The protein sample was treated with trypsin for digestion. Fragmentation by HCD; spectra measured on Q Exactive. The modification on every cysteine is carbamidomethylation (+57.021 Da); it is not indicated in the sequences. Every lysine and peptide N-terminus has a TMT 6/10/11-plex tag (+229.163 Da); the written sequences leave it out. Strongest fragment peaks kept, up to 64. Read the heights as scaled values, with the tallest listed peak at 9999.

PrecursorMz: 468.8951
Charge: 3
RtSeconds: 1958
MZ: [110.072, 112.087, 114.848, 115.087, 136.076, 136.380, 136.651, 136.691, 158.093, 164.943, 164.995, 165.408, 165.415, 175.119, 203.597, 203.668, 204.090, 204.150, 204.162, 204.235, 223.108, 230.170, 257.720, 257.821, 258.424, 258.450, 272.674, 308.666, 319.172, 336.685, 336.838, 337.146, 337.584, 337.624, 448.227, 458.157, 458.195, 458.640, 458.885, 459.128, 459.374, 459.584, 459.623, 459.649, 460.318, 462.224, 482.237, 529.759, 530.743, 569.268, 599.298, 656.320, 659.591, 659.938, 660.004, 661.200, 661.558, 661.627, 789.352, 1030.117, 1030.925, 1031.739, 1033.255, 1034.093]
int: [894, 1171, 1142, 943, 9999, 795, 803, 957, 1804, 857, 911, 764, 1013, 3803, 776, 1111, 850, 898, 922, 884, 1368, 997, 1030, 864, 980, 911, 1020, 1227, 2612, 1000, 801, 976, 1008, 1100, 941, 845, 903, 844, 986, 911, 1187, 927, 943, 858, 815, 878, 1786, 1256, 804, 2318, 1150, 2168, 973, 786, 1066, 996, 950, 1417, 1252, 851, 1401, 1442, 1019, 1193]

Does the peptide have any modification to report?
Nope.

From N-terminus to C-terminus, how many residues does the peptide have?
10 residues in total.

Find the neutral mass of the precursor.
1403.663 Da, which is the difference m/z − 1.00728 multiplied by 3.

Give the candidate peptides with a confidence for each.
DRDGYSYGSR
Estimated confidence: very strong
Not ruled out: none

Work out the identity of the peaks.
112.087: imm(R-17), 136.076: imm(Y), 158.093: y1-17, 175.119: y1, 230.170: intact tag, 308.666: b3^2, 319.172: y3, 462.224: b6^2, 482.237: y4, 530.743: y9^2, 569.268: y5, 599.298: b3-17, 656.320: b4-17, 789.352: y7

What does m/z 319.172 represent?
Ion y3 is the peak at m/z 319.172: the last 3 residues (GSR), charge 1+.

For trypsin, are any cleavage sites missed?
1; cleavage was missed after R2.